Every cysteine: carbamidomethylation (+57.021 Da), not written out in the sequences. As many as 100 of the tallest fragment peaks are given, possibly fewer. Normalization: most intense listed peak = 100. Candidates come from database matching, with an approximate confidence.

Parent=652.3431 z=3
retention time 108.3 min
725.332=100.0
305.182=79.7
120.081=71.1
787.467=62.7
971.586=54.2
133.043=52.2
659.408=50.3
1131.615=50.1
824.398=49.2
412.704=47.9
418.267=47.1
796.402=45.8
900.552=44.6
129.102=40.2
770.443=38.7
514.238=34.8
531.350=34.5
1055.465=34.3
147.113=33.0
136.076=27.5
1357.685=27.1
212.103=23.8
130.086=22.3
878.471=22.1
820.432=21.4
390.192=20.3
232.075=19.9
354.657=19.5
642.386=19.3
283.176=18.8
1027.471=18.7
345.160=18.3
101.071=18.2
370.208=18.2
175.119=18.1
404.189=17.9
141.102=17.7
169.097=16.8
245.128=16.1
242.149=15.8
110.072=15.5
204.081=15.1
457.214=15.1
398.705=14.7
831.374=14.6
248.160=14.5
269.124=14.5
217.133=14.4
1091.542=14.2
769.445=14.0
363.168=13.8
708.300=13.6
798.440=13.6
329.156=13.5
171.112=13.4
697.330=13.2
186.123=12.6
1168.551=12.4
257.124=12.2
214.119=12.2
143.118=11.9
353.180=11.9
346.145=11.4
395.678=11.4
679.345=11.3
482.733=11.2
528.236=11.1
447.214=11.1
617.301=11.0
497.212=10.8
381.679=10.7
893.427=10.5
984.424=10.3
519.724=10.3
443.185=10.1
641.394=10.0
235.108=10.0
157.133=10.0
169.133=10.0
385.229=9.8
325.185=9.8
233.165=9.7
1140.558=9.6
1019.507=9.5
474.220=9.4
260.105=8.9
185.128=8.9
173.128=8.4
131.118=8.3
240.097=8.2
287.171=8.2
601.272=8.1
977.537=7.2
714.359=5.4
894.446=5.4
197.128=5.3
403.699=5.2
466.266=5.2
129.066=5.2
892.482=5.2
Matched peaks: {"y1": 147.113, "y2": 248.160, "y3": 305.182, "y4": 418.267, "y5": 531.350, "y6": 659.408, "y7": 787.467, "y8": 900.552, "y9": 971.586, "y10": 1131.615, "b3": 329.156, "b4": 457.214, "b5": 514.238, "b7": 725.332, "b7²⁺": 363.168, "b8": 824.398, "b8²⁺": 412.704, "b9": 984.424, "b10": 1055.465, "b10²⁺": 528.236, "b11": 1168.551, "y1-H2O": 129.102, "y1-NH3": 130.086, "y3-H2O": 287.171, "y6-H2O": 641.394, "y6-NH3": 642.386, "y7-NH3": 770.443, "y7-H2O²⁺": 385.229, "b5-NH3": 497.212, "b7-NH3": 708.300, "b7-NH3²⁺": 354.657, "b8-H2O²⁺": 403.699, "b8-NH3²⁺": 404.189, "b10-NH3²⁺": 519.724, "a8": 796.402, "a10": 1027.471, "a11": 1140.558, "internal-LG-CO": 143.118, "internal-AL-CO": 157.133, "internal-LG": 171.112, "internal-AL": 185.128, "internal-NV-CO": 186.123, "internal-CA-CO": 204.081, "internal-PN": 212.103, "internal-NV": 214.119, "internal-CA": 232.075, "internal-LQ": 242.149, "internal-QQ": 257.124, "internal-VC": 260.105, "internal-GPN": 269.124, "internal-CAL": 345.160, "internal-LQQ": 370.208, "immonium Q": 101.071, "immonium C(cam)": 133.043}
What it could be:
1) GRDQGPNVCALQQILGTK (99%)
Modified residues: only the fixed ones; Chemical formula: C81H139N27O27S; Calculated monoisotopic mass: 1954.0054 Da; Precursor error: +1.0 ppm; Share of listed intensity explained: 69%; From protein: Periostin (POSTN, Q15063); Taxon: Homo sapiens; Precursor neutral mass: 1954.007 Da; Order not shown by the fragments: G1-D3, P6-N7

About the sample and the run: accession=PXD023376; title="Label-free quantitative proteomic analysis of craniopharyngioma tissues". organism=Homo sapiens. Experimental condition: material: tumor tissue; clinical group: papillary craniopharyngioma. Enzymatic digestion was performed using trypsin. Data were collected with HCD fragmentation on Q Exactive Plus.